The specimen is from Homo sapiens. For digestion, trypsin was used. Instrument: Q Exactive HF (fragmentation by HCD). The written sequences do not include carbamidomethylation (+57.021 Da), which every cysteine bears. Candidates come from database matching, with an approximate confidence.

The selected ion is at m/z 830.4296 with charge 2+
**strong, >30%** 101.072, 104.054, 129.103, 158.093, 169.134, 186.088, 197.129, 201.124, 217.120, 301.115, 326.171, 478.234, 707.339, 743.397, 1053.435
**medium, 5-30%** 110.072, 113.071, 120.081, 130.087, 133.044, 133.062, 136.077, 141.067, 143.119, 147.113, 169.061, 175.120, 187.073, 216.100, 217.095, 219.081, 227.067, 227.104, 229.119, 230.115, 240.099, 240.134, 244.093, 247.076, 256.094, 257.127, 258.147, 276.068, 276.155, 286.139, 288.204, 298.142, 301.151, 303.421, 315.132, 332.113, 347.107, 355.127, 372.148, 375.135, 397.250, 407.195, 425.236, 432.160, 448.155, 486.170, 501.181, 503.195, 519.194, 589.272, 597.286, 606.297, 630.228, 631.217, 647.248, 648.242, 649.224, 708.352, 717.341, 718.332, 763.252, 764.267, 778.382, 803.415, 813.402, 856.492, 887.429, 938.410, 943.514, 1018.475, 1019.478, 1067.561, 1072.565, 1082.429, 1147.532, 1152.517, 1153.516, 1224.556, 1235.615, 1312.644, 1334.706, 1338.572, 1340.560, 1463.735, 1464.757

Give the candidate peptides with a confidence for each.
1. PVEVYESLPEELQK	99%

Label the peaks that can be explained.
- b3, 326.171
- a2, 169.134
- y6, 743.397
- b2, 197.129
- y1-H2O, 129.103
- imm Q, 101.072
- y10, 1235.615
- y1, 147.113
- b4, 425.236
- y2-NH3, 258.147
- imm Y, 136.077
- y9, 1072.565
- y1-NH3, 130.087
- y8, 943.514
- y12, 1463.735
- b6, 717.341
- y7, 856.492
- y11, 1334.706
- internal PEELQ, 597.286

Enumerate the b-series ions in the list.
b2, b3, b4 and b6.

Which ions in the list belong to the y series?
y1, y6, y7, y8, y9, y10, y11 and y12.

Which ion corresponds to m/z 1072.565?
m/z 1072.565: y9, the last 9 residues (ESLPEELQK), charge 1+.